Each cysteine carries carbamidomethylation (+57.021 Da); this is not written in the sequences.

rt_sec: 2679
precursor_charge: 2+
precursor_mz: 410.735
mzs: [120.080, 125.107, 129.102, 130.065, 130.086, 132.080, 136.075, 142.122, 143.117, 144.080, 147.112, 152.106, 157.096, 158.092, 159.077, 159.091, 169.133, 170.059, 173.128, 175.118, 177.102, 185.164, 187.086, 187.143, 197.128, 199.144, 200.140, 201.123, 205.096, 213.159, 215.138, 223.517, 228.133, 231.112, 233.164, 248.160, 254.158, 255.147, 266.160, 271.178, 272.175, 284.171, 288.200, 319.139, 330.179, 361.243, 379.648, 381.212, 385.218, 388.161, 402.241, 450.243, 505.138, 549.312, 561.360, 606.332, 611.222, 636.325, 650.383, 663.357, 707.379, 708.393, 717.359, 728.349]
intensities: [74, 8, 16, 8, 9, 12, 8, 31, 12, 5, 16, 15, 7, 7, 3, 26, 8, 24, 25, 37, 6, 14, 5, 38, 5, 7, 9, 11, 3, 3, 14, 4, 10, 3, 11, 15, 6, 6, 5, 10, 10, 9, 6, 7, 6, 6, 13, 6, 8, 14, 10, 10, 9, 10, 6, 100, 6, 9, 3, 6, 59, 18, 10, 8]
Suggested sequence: LTGFNIR - firm
Cleavages seen: 6 of 6 | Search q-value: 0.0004 | From protein: Centromere protein P (Cenpp, Q9CZ92) | Protein positions: 73-79 | Measured neutral mass: 819.455 Da | Order not fixed by the main ion series: none
Identified fragments:
y1 175.118
y2 288.200
y3 402.241
y4 549.312
y5 606.332
y6 707.379
b2 215.138
y1-NH3 158.092
y2-NH3 271.178
y3-NH3 385.218
b2-H2O 197.128
a2 187.143
int. TG 159.077
int. GF-CO 177.102
int. NI-CO 200.140
int. GF 205.096
int. NI 228.133
int. GFN 319.139
imm F 120.080

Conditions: The sample was taken from Mus musculus. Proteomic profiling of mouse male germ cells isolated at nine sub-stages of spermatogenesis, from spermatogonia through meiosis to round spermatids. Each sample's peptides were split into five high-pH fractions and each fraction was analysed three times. Conditions of this sample: material: male germ cells; fraction: fraction 5. The sample was digested using trypsin. Which instrument and fragmentation? Q Exactive HF and HCD.